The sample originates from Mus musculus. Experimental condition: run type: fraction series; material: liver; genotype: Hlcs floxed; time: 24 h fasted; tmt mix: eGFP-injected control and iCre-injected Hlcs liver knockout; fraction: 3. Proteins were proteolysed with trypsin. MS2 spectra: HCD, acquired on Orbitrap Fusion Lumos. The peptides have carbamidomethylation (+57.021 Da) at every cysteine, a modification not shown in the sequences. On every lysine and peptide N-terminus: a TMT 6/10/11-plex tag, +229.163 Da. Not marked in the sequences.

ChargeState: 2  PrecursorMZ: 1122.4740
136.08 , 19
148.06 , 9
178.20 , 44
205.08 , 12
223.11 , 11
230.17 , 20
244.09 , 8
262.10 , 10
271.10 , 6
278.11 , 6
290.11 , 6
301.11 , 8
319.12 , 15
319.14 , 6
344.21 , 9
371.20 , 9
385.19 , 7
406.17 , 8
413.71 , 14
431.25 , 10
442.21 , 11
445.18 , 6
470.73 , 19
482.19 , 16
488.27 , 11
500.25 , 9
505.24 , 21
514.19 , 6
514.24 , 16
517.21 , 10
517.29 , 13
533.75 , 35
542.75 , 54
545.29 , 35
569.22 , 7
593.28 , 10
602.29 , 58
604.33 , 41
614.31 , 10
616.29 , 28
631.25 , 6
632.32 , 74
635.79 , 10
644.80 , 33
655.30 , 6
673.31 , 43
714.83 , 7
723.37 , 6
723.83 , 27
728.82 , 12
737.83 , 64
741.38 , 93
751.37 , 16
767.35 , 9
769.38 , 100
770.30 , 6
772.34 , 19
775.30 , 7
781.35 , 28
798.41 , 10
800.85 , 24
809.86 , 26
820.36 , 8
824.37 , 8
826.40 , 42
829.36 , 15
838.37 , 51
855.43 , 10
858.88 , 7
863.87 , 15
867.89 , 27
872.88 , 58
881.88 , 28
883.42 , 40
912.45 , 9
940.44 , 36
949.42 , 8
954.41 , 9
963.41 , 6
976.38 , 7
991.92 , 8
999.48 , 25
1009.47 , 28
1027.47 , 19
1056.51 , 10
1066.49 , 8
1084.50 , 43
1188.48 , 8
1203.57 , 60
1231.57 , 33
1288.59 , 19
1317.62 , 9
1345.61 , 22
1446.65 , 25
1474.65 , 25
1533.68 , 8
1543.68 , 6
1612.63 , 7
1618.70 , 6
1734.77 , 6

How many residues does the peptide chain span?
Peptide length = 25 residues.

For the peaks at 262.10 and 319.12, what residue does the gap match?
The interval measures 57.02 and matches glycine (G), residue mass 57.02.

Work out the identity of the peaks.
m/z 148.06: y1
m/z 205.08: y2
m/z 262.10: y3
m/z 319.12: y4
m/z 482.19: y5
m/z 569.22: y6
m/z 770.30: y9
m/z 1612.63: y19
m/z 344.21: b2
m/z 431.25: b3
m/z 488.27: b4
m/z 545.29: b5
m/z 632.32: b6
m/z 769.38: b7
m/z 826.40: b8
m/z 883.42: b9
m/z 940.44: b10
m/z 1027.47: b11
m/z 1084.50: b12
m/z 542.75: b12^2
m/z 1231.57: b13
m/z 616.29: b13^2
m/z 1288.59: b14
m/z 644.80: b14^2
m/z 1345.61: b15
m/z 673.31: b15^2
m/z 1474.65: b16
m/z 737.83: b16^2
m/z 781.35: b17^2
m/z 1618.70: b18
m/z 809.86: b18^2
m/z 838.37: b19^2
m/z 881.88: b20^2
m/z 963.41: b21^2
m/z 991.92: b22^2
m/z 244.09: y3-H2O
m/z 301.11: y4-H2O
m/z 614.31: b6-H2O
m/z 751.37: b7-H2O
m/z 1009.47: b11-H2O
m/z 1066.49: b12-H2O
m/z 533.75: b12-H2O^2
m/z 635.79: b14-H2O^2
m/z 728.82: b16-H2O^2
m/z 1543.68: b17-H2O
m/z 772.34: b17-H2O^2
m/z 800.85: b18-H2O^2
m/z 829.36: b19-H2O^2
m/z 872.88: b20-H2O^2
m/z 954.41: b21-H2O^2
m/z 517.29: a5
m/z 604.33: a6
m/z 741.38: a7
m/z 798.41: a8
m/z 855.43: a9
m/z 912.45: a10
m/z 999.48: a11
m/z 1056.51: a12
m/z 1203.57: a13
m/z 1317.62: a15
m/z 1446.65: a16
m/z 278.11: int YGG
m/z 319.14: int GFGG
m/z 136.08: imm. Y
m/z 230.17: cleaved tag

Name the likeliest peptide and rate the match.
  GGSGGSHGGGSGFGGESGGSYGGGE, 99%

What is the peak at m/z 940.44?
m/z 940.44 is identified as b10, representing the first 10 residues (GGSGGSHGGG), charge 1+.

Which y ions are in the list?
y1, y2, y3, y4, y5, y6, y9 and y19.

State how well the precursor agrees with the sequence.
By calculation the m/z is 1122.4730, which means an error of +0.9 ppm.